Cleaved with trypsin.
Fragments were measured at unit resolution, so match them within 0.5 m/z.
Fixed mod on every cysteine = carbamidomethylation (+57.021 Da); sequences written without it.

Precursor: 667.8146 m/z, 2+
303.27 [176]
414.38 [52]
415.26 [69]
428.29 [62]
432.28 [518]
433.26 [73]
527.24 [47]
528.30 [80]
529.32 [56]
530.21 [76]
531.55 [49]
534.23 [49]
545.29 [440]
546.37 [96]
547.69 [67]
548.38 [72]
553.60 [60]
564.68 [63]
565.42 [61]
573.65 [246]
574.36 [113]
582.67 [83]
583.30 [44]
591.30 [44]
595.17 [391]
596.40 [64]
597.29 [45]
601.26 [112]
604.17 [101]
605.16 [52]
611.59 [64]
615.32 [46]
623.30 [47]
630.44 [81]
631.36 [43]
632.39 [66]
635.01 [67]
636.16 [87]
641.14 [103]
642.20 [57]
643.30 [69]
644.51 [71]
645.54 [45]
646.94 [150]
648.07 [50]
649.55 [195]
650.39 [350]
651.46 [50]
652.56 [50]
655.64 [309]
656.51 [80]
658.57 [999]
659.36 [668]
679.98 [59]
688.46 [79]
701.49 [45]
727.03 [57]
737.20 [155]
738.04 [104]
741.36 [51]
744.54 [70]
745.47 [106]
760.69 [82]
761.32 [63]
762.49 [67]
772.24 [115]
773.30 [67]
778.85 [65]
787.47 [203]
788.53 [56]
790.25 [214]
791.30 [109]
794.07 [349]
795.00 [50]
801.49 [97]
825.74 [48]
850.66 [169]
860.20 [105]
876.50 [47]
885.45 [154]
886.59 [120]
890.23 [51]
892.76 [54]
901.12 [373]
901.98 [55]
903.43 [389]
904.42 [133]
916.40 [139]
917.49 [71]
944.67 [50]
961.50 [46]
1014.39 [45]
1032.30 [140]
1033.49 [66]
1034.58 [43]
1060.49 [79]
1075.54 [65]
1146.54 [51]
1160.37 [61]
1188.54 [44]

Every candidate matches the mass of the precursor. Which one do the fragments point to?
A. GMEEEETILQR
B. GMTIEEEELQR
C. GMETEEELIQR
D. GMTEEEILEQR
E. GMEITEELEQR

Answer: D
How many b and y ions does each candidate match? 7 for A, 7 for B, 10 for C, 13 for D and 10 for E.

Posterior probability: 0.99
Assigned peaks:
  303.27 y2
  415.26 y3-NH3
  432.28 y3
  433.26 y3 M+1
  528.30 y4-NH3
  530.21 b5-H2O
  545.29 y4
  546.37 y4 M+1
  772.24 b7-H2O
  773.30 b7-H2O M+1
  787.47 y6
  788.53 y6 M+1
  790.25 b7
  791.30 b7 M+1
  885.45 b8-H2O
  903.43 b8
  904.42 b8 M+1
  916.40 y7
  917.49 y7 M+1
  1014.39 b9-H2O
  1032.30 b9
  1033.49 b9 M+1
  1146.54 y9